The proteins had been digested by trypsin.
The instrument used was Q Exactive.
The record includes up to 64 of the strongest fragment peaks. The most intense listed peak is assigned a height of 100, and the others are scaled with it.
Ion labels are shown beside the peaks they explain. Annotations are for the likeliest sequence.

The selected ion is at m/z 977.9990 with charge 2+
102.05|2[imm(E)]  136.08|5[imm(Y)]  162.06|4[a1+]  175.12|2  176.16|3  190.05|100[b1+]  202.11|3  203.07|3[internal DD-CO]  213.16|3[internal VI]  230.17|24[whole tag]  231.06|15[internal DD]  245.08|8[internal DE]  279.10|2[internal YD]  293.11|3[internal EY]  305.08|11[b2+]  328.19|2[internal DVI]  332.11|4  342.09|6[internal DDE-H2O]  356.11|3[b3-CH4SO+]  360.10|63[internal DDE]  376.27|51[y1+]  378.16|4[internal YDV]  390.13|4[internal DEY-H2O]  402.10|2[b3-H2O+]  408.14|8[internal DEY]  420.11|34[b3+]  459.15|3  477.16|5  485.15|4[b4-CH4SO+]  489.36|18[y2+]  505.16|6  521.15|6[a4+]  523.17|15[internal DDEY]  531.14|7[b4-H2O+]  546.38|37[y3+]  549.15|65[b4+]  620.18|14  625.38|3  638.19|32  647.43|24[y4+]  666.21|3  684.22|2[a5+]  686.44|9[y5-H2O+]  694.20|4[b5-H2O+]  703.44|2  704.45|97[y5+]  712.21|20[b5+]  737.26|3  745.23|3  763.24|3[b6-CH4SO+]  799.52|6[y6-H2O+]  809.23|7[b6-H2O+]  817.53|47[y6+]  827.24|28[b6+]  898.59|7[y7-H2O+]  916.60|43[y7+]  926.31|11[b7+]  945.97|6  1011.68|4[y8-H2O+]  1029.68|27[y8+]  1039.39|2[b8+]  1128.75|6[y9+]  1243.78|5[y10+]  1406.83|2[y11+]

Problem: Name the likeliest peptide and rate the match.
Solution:
#1 (+42.01)-M(+15.99)DDEYDVIVLGTGLK(+229.16) [99%]

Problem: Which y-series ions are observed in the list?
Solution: y1, y2, y3, y4, y5, y6, y7, y8, y9, y10 and y11.

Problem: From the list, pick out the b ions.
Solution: b1, b2, b3, b4, b5, b6, b7 and b8.

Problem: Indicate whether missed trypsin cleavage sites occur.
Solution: No, none.

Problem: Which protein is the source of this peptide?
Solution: Rab GDP dissociation inhibitor (NEMVEDRAFT_v1g163393, A7RW44), residues 1 to 15.